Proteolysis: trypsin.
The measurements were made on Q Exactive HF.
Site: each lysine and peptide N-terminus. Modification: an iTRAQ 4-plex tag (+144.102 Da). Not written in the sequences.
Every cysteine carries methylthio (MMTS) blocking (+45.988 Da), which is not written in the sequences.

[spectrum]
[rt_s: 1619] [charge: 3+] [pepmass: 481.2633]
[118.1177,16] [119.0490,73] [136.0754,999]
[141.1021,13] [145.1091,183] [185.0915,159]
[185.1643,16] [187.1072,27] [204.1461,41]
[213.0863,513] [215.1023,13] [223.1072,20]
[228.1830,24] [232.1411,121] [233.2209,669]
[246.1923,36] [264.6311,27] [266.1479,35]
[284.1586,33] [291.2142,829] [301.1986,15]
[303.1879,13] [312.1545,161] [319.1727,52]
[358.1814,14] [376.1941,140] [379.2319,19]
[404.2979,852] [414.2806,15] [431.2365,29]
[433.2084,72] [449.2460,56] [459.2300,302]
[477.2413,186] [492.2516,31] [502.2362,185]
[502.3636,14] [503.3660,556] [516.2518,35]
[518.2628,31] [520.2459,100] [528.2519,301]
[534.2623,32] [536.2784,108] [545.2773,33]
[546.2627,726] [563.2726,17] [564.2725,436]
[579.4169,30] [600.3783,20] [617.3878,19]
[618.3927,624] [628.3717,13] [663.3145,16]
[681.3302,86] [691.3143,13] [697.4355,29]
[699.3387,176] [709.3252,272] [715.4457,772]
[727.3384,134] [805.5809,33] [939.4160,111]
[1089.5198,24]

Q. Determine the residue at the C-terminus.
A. Lysine, symbol K.

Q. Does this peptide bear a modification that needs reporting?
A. No, nothing to report.

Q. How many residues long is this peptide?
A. Residue count: 11.

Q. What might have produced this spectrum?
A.
* SSGTSYPDVLK (prob. 0.99)

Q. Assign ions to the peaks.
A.
y1	291.2142
y2	404.2979
y3	503.3660
y4	618.3927
y5	715.4457
b1	232.1411
b2	319.1727
b3	376.1941
b4	477.2413
b5	564.2725
b6	727.3384
b8	939.4160
y4-H2O	600.3783
y5-H2O	697.4355
b3-H2O	358.1814
b4-H2O	459.2300
b5-H2O	546.2627
b6-H2O	709.3252
a1	204.1461
a4	449.2460
a5	536.2784
a6	699.3387
internal PD-CO	185.0915
internal DV-CO	187.1072
internal PD	213.0863
internal DV	215.1023
internal PDV	312.1545
Imm-Y	136.0754
whole tag	145.1091

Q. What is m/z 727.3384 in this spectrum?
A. Peak at m/z 727.3384, assigned b6: the first 6 residues (SSGTSY), charge 1+.

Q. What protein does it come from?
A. Serine protease 1 (PRSS1, P00760, Bos taurus), residues 149 to 159.